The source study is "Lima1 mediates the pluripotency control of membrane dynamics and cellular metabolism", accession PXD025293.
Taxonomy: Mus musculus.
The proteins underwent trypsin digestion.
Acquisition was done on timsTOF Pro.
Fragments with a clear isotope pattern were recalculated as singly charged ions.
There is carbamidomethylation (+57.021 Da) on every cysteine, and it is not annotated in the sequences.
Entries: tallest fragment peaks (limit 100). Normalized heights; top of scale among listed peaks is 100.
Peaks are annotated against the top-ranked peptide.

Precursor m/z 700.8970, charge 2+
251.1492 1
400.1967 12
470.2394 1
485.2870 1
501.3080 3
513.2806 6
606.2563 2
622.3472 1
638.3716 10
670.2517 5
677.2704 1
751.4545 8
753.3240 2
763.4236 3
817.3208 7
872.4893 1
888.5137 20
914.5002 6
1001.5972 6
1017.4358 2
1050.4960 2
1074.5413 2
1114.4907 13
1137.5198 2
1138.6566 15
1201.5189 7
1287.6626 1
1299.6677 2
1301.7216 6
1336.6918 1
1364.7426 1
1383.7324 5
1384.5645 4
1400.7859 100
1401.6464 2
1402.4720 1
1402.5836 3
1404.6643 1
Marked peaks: 501.3080 -> y5 | 638.3716 -> y6 | 751.4545 -> y7 | 888.5137 -> y8 | 1001.5972 -> y9 | 1138.6566 -> y10 | 1301.7216 -> y11 | 400.1967 -> b3 | 513.2806 -> b4 | 763.4236 -> b6 | 485.2870 -> a4 | 1400.7859 -> p
Interpretation: VYHLHIHVLGGR
Match probability: 50%
Lower-ranked matches: VYHIHLHVLGGR [50%]
The sequence fits with Ile and with Leu.
Measured neutral mass: 1399.779 Da